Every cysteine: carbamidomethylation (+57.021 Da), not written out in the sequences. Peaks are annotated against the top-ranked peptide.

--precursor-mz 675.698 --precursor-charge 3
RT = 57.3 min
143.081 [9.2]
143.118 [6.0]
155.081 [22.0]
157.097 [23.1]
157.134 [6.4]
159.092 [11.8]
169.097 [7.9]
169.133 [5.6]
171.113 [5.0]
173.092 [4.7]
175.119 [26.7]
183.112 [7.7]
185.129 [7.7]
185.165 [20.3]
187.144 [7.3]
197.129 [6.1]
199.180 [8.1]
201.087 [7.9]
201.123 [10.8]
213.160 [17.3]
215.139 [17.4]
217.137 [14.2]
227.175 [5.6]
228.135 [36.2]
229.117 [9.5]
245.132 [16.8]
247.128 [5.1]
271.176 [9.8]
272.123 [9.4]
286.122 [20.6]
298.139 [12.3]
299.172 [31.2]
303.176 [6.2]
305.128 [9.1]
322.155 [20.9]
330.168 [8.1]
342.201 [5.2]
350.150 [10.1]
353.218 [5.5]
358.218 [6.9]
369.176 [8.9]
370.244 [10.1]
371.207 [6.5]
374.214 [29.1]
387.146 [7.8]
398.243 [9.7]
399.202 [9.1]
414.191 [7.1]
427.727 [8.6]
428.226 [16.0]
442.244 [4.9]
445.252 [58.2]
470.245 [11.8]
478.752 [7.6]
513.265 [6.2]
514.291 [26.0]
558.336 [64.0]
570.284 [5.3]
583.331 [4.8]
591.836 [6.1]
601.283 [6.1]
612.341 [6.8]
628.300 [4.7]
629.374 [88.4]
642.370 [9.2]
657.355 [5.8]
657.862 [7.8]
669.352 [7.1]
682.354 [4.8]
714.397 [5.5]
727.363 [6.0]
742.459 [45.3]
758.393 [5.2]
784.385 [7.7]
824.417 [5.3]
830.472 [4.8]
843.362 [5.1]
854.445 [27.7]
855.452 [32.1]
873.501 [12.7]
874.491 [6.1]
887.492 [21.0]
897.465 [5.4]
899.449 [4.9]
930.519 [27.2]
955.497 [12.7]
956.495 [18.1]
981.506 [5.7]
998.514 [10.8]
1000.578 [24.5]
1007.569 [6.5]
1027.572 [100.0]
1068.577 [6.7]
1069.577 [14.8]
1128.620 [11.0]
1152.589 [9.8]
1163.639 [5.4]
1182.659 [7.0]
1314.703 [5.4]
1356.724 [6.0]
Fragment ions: y1 175.119 | y2 303.176 | y3 374.214 | y4 445.252 | y5 558.336 | y6 629.374 | y7 742.459 | y8 873.501 | y9 930.519 | y10 1027.572 | y10++ 514.291 | y11 1128.620 | y13 1356.724 | b2 157.097 | b3 228.135 | b4 299.172 | b5 398.243 | b6 513.265 | b7 570.284 | b8 669.352 | b9 784.385 | b10 897.465 | b11 998.514 | b13 1152.589 | y4-NH3 428.226 | y6-NH3 612.341 | y17-NH3++ 855.452 | a4 271.176 | a5 370.244 | internal-AA 143.081 | internal-VA-CO 143.118 | internal-PG 155.081 | internal-LA-CO 157.134 | internal-VA 171.113 | internal-LA 185.129 | internal-LT-CO 187.144 | internal-LT-H2O 197.129 | internal-DL-CO 201.123 | internal-LT 215.139 | internal-ML-CO 217.137 | internal-DL 229.117 | internal-ML 245.132 | internal-VDG 272.123 | internal-PGM 286.122 | internal-DLT 330.168 | internal-PGMLA 470.245 | internal-PGMLAL 583.331
Top hit: GVAAVDGVDLTPGMLALAAQR 0.99
PTMs: none; Theoretical neutral mass: 2024.0725 Da; Cleavages seen: 19 of 20; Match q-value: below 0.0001; Protein's organism: Frankia alni; Precursor neutral mass: 2024.072 Da; Order not shown by the fragments: G1-V2

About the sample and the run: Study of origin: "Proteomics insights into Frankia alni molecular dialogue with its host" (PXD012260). Organism(s): Frankia alni ACN14a. Proteomic profiling of the nitrogen-fixing actinobacterium Frankia alni ACN14a to define proteins involved in its molecular dialogue with its actinorhizal plant host. Conditions of this sample: strain: ACN14a. Digestion protease: trypsin. Recorded on Q Exactive.